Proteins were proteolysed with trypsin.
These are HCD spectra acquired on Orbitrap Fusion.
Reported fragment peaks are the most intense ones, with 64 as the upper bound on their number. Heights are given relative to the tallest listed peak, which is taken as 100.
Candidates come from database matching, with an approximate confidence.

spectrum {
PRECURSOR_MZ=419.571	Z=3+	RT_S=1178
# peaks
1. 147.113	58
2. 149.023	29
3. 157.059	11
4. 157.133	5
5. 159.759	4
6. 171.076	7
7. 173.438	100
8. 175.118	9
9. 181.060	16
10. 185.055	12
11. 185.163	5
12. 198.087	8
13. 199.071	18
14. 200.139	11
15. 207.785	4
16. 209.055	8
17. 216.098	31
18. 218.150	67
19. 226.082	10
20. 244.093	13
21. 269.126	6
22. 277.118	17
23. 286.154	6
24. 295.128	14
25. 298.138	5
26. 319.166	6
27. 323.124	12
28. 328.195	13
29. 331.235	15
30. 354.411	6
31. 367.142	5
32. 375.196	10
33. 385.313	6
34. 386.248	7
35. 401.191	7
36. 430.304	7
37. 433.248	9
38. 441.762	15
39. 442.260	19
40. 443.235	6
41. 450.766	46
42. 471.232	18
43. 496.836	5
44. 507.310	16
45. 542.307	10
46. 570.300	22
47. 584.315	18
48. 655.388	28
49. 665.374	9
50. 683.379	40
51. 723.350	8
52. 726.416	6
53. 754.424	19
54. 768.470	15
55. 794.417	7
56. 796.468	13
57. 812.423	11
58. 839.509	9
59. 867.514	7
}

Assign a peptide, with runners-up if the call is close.
NEIERGQVLAK - very strong

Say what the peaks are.
y2 218.150; y1 147.113; y8(2+) 450.766; a2 216.098; internal ERGQ 471.232; y9(2+) 507.310; y3 331.235; y8-H2O(2+) 441.762; b2 244.093; y2-H2O 200.139; b2-H2O 226.082; y4 430.304; y7(2+) 386.248